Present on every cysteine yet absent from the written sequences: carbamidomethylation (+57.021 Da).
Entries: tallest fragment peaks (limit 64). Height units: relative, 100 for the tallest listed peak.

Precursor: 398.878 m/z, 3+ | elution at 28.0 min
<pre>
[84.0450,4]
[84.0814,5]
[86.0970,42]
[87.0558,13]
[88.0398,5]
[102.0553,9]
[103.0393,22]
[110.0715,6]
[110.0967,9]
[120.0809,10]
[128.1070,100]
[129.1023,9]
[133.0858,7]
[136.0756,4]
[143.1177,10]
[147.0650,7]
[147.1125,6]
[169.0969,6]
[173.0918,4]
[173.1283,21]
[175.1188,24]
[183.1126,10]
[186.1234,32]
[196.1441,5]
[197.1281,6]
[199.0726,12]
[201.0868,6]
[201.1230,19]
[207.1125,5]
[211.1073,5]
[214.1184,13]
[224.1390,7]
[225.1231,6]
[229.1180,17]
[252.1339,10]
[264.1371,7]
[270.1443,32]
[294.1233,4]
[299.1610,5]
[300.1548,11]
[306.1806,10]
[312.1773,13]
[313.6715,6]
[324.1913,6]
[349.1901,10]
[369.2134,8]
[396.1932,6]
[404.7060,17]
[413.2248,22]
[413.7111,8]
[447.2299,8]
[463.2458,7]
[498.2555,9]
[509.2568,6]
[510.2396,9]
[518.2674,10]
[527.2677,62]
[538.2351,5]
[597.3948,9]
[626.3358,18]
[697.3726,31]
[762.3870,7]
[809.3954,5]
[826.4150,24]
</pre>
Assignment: [Acetyl]-LNVEAVNTHR (prob. 99%)
Formula: C50H83N17O17
Matched intensity: 71%
Bond coverage: 8 of 9
Neutral mass: 1193.612 Da
Residues whose order the peaks leave open: L1-N2
Fragment ions: 175.1188 = y1+, 312.1773 = y2+, 413.2248 = y3+, 527.2677 = y4+, 264.1371 = y4++, 626.3358 = y5+, 313.6715 = y5++, 697.3726 = y6+, 349.1901 = y6++, 826.4150 = y7+, 413.7111 = y7++, 463.2458 = y8++, 270.1443 = b2+, 369.2134 = b3+, 498.2555 = b4+, 509.2568 = y4-H2O+, 510.2396 = y4-NH3+, 809.3954 = y7-NH3+, 404.7060 = y7-H2O++, 252.1339 = b2-H2O+, 128.1070 = a1+, 173.0918 = EA-CO internal, 186.1234 = NV-CO internal, 201.0868 = EA internal, 201.1230 = VE-CO internal, 211.1073 = VE-H2O internal, 214.1184 = NV internal, 229.1180 = VE internal, 300.1548 = VEA internal, 84.0450 = Imm-E-H2O, 86.0970 = Imm-L/I, 87.0558 = Imm-N, 102.0553 = Imm-E, 110.0715 = Imm-H

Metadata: The specimen is from Homo sapiens. Experimental condition: strain: A549; material: cells; treatment: TNF-alpha; extract: FLAG-TNF receptor complex pull-down, in-gel digestion; method: SILAC labelling; fraction: 5. Peptide fragmentation: HCD.